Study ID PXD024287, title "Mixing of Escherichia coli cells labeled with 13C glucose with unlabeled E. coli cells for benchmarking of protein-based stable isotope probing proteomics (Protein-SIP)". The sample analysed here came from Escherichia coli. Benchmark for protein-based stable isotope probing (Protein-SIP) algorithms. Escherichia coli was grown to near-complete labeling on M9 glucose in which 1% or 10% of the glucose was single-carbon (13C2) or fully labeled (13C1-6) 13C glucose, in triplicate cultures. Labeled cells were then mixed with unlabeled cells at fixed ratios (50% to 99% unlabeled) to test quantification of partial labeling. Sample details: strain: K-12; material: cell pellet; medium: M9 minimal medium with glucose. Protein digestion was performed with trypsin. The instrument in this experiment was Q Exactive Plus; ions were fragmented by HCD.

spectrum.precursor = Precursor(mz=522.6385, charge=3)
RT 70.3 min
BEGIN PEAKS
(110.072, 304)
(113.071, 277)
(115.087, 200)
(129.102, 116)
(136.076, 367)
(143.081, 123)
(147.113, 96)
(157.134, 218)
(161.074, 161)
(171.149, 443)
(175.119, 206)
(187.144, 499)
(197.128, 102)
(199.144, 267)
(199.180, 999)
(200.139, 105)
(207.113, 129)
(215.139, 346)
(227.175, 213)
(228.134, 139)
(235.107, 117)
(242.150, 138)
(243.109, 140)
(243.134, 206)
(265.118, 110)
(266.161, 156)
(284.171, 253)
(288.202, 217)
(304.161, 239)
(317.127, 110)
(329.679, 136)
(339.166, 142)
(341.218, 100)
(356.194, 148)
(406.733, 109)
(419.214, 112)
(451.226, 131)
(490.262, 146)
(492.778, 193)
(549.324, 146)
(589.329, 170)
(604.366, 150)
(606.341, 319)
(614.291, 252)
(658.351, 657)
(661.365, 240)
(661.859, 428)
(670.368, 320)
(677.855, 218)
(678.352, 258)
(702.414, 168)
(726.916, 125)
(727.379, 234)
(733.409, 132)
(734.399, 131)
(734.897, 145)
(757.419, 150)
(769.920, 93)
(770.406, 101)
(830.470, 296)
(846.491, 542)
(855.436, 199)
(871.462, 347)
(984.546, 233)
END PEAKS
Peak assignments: y1+ +R 175.119 | y2+ +E 304.161 | y5+ +PKE 658.351 | y5++ 329.679 | y6+ +V 757.419 | y7+ +N 871.462 | y8+ +L 984.546 | y8++ 492.778 | y9++ +L 549.324 | y10++ +N 606.341 | y11++ +Q 670.368 | y12++ +L 726.916 | b2+ +LL 227.175 | y11-H2O++ 661.365 | y11-NH3++ 661.859 | a2+ 199.180 | internal NLL 341.218 | internal LQN 356.194
Proposed sequence: LLQNLLNVPKEER
ID confidence: confident
Calculated mass: 1564.8937 Da | Mass error: -0.0 ppm | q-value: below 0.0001 | Source protein: Anthranilate synthase component 1 (trpE, P00895) | Organism: Escherichia coli | Residues the ladder does not order: P9-E11
Probable co-eluting peptide: TIQLVSDLR, 2+, precursor 522.81. Ions: b2+ 215.139 | y2+ 288.202 | y4+ 490.262 | y5+ 589.329 | y6+ 702.414 | y7+ 830.470